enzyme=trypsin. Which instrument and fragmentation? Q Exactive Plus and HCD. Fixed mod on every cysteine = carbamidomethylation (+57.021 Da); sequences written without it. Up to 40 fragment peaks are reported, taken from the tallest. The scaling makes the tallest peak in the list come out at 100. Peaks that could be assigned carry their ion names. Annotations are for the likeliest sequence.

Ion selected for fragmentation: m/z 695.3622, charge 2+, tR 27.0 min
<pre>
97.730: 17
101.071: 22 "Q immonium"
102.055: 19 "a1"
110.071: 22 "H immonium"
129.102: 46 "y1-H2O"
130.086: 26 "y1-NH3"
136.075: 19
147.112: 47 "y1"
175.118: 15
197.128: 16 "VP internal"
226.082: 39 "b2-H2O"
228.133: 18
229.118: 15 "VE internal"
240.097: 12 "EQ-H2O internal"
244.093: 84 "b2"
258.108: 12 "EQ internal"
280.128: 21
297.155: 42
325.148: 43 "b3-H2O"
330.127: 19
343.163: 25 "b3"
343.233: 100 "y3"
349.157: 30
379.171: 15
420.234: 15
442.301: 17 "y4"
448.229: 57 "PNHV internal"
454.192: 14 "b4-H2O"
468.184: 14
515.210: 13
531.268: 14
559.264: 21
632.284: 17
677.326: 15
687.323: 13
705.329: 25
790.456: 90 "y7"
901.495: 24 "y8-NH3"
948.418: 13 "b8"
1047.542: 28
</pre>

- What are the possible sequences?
  ENVEQPNHVPVK - 0.99

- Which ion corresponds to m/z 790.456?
  The ion at m/z 790.456 is y7, corresponding to the last 7 residues (PNHVPVK), charge 1+.